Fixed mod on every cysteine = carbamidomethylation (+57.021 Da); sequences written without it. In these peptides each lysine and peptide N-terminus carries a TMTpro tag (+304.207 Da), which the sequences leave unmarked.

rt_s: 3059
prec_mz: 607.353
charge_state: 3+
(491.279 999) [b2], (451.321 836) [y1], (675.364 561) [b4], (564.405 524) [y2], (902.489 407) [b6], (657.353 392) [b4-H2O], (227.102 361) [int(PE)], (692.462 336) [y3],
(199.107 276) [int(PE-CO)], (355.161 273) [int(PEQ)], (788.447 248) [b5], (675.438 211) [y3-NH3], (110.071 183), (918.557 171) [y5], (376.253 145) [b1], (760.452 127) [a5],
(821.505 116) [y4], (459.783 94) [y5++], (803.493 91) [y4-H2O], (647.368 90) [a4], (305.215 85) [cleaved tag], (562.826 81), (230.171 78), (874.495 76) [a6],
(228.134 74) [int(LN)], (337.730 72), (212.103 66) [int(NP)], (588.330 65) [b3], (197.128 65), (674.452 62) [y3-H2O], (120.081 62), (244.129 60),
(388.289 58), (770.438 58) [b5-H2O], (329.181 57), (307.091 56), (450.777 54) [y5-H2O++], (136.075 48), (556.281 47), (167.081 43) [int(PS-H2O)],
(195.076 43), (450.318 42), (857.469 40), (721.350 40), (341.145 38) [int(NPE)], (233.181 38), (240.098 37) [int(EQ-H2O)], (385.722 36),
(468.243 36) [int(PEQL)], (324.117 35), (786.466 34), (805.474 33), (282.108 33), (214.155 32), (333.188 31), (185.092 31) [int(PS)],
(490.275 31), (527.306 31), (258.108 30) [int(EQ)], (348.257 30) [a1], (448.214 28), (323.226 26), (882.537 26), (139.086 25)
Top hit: ADPSLNPEQLK 99%
Bond coverage: 10 of 10
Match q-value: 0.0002
Protein: Protein kinase C and casein kinase substrate in neurons protein 2 (PACSIN2, Q9UNF0)
Taxon: Homo sapiens
Precursor neutral mass: 1819.037 Da
Order taken from the database: none

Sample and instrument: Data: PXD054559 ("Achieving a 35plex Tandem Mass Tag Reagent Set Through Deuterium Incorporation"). Source organism: Homo sapiens. Experimental condition: material: cells. Digestion was done with trypsin. The fragmentation method was HCD.